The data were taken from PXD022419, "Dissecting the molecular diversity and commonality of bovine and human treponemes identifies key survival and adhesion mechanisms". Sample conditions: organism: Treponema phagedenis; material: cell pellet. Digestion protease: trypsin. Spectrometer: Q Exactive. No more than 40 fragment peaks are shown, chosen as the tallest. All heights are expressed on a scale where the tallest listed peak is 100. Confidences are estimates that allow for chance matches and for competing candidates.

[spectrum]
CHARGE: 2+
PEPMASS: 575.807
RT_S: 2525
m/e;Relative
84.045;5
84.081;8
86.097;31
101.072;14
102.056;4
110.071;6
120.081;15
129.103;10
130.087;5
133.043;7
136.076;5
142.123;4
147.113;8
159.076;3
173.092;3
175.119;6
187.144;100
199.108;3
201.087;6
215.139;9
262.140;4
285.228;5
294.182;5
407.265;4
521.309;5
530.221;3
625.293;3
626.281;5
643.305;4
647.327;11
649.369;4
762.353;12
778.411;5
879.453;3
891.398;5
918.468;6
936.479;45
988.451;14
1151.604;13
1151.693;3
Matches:
- TIGTEQNLFK [0.99]
Mods: none; Formula: C51H83N13O17; Backbone bonds with an ion: 8 of 9; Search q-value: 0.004; Protein: Trigger factor (tig, A0AAE6M8H5); Measured neutral mass: 1149.599 Da
Fragment assignments:
E-H2O immonium 84.045
K-NH3 immonium 84.081
L/I immonium 86.097
Q immonium 101.072
E immonium 102.056
F immonium 120.081
y1-H2O 129.103
y1-NH3 130.087
y1 147.113
int. GT 159.076
a2 187.144
b2 215.139
y2 294.182
y3 407.265
y4 521.309
y5 649.369
y6 778.411
y7 879.453
y8-H2O 918.468
y8 936.479